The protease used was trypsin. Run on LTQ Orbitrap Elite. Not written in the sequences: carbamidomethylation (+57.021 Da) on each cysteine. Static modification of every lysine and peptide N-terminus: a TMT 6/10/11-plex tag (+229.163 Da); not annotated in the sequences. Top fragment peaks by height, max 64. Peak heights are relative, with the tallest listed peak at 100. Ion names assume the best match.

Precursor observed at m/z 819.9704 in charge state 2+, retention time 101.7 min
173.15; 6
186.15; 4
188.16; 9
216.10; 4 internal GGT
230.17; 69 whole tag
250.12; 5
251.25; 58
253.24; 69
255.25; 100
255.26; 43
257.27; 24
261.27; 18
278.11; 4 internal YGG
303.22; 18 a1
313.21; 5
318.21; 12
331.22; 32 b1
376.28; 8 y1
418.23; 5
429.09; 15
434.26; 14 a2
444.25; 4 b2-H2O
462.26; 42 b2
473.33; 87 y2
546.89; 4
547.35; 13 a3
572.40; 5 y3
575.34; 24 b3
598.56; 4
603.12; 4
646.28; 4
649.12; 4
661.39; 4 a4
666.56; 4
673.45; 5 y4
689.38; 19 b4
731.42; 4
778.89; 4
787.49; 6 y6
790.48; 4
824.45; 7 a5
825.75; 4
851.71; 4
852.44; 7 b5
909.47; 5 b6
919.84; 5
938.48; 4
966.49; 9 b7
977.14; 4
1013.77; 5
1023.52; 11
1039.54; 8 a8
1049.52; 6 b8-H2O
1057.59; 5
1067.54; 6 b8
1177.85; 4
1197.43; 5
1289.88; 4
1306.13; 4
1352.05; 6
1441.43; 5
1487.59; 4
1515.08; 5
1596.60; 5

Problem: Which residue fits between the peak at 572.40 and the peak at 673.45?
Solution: The two peaks differ by 101.05; this matches threonine (T), residue mass 101.05.

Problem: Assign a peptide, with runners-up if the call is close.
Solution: {"TMINYGGTVPK": 0.99}

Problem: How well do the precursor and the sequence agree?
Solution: Theoretical m/z = 819.9681, thus error = +2.8 ppm.

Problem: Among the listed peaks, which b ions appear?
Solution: b1, b2, b3, b4, b5, b6, b7 and b8.

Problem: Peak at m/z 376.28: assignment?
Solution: Ion: y1. m/z: 376.28. Corresponds to the last residue (K), charge 1+.